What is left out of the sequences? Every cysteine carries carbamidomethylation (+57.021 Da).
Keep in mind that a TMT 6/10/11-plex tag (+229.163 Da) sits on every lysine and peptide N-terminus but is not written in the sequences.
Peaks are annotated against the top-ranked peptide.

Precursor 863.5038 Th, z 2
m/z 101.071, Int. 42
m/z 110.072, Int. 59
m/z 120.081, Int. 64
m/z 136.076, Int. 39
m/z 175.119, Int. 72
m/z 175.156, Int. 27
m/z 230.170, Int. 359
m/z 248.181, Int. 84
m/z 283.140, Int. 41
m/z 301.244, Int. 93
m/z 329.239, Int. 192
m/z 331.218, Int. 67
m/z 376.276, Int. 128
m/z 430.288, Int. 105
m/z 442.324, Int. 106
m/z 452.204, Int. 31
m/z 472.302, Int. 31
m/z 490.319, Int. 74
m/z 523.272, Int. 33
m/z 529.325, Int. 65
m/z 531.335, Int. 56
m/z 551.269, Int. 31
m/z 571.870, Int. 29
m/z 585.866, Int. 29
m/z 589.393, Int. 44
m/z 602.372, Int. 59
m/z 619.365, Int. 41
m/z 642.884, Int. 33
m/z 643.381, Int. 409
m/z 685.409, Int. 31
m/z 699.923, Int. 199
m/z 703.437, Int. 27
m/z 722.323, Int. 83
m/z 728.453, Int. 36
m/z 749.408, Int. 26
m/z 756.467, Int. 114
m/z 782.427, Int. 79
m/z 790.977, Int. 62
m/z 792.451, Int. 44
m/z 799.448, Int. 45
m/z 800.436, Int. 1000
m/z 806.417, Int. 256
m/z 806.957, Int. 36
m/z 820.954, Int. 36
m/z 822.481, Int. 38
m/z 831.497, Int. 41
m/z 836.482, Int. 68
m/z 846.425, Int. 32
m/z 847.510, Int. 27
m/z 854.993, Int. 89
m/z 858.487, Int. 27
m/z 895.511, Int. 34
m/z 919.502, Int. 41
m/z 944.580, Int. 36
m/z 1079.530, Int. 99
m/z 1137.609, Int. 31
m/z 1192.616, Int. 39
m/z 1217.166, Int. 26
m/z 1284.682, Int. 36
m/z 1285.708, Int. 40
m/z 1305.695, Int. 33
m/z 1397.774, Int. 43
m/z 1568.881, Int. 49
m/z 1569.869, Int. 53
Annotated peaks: 101.071 is imm Q, 120.081 is imm F, 136.076 is imm Y, 230.170 is tag ion, 301.244 is a(1), 329.239 is b(1), 376.276 is y(1), 442.324 is b(2), 490.319 is y(2), 589.393 is b(3), 619.365 is y(3), 703.437 is b(4), 782.427 is y(4), 831.497 is b(5), 854.993 is p-NH3++, 895.511 is y(5), 944.580 is b(6), 1137.609 is y(7), 1284.682 is y(8), 1397.774 is y(9)
Proposed peptides:
#1 VLFNQLYENK - 99%
Modified residues: only the fixed ones
Chemical formula: C75[13C]8H130N16[15N]2O21
Order not fixed by the main ion series: none

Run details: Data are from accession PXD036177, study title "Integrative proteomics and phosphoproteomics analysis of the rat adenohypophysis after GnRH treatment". The specimen is from Rattus norvegicus. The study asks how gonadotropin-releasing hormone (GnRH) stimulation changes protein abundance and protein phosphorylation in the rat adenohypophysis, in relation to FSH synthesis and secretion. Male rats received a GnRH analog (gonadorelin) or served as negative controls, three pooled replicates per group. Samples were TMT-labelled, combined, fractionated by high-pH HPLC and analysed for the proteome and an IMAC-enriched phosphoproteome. The sample: material: adenohypophysis; multiplexed conditions: negative control and GnRH (gonadorelin) treated. Protease for the digest: trypsin. The instrument was Q Exactive HF, and the fragmentation method was HCD.